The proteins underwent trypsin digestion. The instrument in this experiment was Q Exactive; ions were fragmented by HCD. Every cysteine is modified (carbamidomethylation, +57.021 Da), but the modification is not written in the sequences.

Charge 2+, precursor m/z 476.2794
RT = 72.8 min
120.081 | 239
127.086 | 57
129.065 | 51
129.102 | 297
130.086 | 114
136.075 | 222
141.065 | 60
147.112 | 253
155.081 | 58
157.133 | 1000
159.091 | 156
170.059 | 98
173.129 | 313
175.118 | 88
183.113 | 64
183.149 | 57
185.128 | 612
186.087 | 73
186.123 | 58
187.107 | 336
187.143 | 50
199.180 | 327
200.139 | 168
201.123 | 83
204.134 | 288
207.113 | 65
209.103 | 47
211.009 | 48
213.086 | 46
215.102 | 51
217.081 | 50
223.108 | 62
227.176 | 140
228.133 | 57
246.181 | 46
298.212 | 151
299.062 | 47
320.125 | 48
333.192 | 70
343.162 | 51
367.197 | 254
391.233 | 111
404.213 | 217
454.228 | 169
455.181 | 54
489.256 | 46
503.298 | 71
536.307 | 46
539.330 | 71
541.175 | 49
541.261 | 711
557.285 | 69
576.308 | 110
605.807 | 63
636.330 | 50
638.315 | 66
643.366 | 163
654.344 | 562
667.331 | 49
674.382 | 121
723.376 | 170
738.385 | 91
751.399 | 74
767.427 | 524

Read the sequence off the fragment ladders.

Neutral mass 950.544 Da (precursor m/z 476.2794, 2+).

y ladder, starting at 19.018 for water plus a proton, read from the C-terminus:
y1 147.112: +128.094 = K
y2 204.134: +57.022 = G
y3 367.197: +163.063 = Y
y4 454.228: +87.031 = S
y5 541.261: +87.033 = S
y6 654.344: +113.083 = L/I
y7 767.427: +113.083 = L/I
What is left from the last y ion to MH+: 184.12 = a mass that would fit A + L/I

The b series goes from the N-terminus, and its starting value is a proton (1.007):
b2 185.128: +184.121 = a mass that would fit A + L/I
b3 298.212: +113.084 = L/I

That gives [184.121]LLSSYGK; these steps do not settle the rest. L = Leu or Ile.

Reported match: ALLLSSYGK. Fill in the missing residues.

Gap 184.121 -> AL (184.121)
Its calculated mass is 950.544 Da, and the precursor gives 950.544.

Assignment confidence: 0.99
Ions assigned:
147.11 y1
204.13 y2
367.20 y3
454.23 y4
541.26 y5
654.34 y6
767.43 y7
185.13 b2
298.21 b3
129.10 y1-18
130.09 y1-17
186.12 y2-18
187.11 y2-17
636.33 y6-18
157.13 a2
173.13 internal LS-28
183.11 internal LS-18
199.18 internal LL-28
201.12 internal LS
227.18 internal LL
136.08 immonium Y